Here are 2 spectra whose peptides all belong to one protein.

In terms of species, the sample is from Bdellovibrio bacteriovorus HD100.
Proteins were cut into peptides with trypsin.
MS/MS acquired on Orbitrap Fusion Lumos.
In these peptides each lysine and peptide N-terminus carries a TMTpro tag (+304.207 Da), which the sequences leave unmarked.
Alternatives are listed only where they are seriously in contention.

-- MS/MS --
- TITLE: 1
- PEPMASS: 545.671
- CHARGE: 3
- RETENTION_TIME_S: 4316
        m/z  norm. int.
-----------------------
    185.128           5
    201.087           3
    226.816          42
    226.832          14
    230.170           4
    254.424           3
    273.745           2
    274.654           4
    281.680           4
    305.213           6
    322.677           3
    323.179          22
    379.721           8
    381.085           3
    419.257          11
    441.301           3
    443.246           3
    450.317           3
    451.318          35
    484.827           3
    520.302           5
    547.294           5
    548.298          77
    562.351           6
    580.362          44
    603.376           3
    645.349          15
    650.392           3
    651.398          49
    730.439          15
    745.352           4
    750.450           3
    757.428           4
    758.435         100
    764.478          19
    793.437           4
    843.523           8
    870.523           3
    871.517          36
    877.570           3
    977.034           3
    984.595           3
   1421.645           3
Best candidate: NEPLLLAEK (prob. 99%)
Labelled peaks:
| m/z | ion |
|---|---|
| 451.32 | y_1 |
| 580.36 | y_2 |
| 651.40 | y_3 |
| 764.48 | y_4 |
| 877.57 | y_5 |
| 419.26 | b_1 |
| 548.30 | b_2 |
| 645.35 | b_3 |
| 758.44 | b_4 |
| 871.52 | b_5 |
| 984.60 | b_6 |
| 562.35 | y_2-18 |
| 281.68 | y_2-18^2 |
| 520.30 | a_2 |
| 730.44 | a_4 |
| 843.52 | a_5 |
| 185.13 | int(LA) |
| 201.09 | int(AE) |
| 305.21 | intact tag |

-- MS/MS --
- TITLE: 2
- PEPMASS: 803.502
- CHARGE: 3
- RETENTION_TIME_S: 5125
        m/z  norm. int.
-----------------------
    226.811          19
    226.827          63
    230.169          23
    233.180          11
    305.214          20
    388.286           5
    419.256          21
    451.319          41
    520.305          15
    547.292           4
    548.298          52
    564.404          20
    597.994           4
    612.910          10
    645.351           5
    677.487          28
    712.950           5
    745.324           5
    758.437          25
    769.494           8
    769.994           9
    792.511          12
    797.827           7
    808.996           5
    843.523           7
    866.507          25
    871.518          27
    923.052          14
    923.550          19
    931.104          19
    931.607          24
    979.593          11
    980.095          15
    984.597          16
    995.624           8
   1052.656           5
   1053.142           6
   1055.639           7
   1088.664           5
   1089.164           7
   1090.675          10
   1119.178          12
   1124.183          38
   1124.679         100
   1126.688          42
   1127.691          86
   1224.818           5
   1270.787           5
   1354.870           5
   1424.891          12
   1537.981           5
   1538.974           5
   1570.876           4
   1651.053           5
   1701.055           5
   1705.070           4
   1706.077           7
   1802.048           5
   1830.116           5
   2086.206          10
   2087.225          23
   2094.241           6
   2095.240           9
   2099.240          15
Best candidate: NEPLLLAEKDLLK (prob. 99%)
Labelled peaks:
| m/z | ion |
|---|---|
| 451.32 | y_1 |
| 564.40 | y_2 |
| 677.49 | y_3 |
| 792.51 | y_4 |
| 1224.82 | y_5 |
| 612.91 | y_5^2 |
| 1424.89 | y_7 |
| 712.95 | y_7^2 |
| 1537.98 | y_8 |
| 769.49 | y_8^2 |
| 1651.05 | y_9 |
| 931.10 | y_11^2 |
| 995.62 | y_12^2 |
| 419.26 | b_1 |
| 548.30 | b_2 |
| 645.35 | b_3 |
| 758.44 | b_4 |
| 871.52 | b_5 |
| 984.60 | b_6 |
| 1055.64 | b_7 |
| 809.00 | b_9^2 |
| 866.51 | b_10^2 |
| 923.05 | b_11^2 |
| 979.59 | b_12^2 |
| 520.31 | a_2 |
| 843.52 | a_5 |
| 797.83 | parent-17^3 |
| 305.21 | intact tag |
| 769.99 | y_8^2 13C |
| 923.55 | b_11^2 13C |
| 931.61 | y_11^2 13C |
| 980.10 | b_12^2 13C |
| 1538.97 | y_8 13C |

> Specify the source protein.
diguanylate cyclase (Bd3766, Q6MGZ9).

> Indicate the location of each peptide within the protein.
NEPLLLAEK (63-71), NEPLLLAEKDLLK (63-75).

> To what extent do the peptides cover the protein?
A total of 13 of 627 residues (2%).